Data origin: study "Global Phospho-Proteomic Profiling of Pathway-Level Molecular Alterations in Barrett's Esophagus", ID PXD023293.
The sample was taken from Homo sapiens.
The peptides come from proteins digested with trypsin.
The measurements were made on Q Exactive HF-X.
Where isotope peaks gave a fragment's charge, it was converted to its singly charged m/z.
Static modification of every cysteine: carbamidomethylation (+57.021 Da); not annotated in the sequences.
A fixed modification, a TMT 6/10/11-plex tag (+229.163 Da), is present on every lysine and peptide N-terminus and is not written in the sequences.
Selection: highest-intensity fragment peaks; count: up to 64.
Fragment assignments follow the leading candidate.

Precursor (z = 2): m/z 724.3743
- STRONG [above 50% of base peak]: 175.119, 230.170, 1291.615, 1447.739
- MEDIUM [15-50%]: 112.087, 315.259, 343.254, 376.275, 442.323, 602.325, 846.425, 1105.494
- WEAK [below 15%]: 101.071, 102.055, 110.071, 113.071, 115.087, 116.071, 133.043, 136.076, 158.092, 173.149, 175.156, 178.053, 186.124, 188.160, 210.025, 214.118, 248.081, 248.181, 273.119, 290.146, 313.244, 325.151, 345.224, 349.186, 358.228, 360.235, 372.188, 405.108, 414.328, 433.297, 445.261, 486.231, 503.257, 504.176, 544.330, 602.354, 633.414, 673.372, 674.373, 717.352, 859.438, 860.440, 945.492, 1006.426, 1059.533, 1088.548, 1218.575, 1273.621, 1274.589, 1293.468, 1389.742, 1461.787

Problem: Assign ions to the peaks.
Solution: 175.119 y_1 +R, 290.146 y_2 +D, 503.257 y_4 +NV, 602.325 y_5 +V, 717.352 y_6 +D, 1006.426 y_8 +CE, 1105.494 y_9 +V, 343.254 b_1 +L, 442.323 b_2 +V, 602.354 b_3 +C, 846.425 b_5 +ED, 945.492 b_6 +V, 1059.533 b_7 +N, 1273.621 b_9 +VD, 158.092 y_1-17, 273.119 y_2-17, 372.188 y_3-17, 486.231 y_4-17, 315.259 a_1, 414.328 a_2, 1447.739 parent, 186.124 int(VN-28), 214.118 int(VN), 405.108 int(CED), 504.176 int(VCED), 102.055 imm(E), 112.087 imm(R-17), 133.043 imm(C(cam)), 230.170 tag ion

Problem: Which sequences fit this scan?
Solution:
* LVCEDVNVDR (confidence 99%)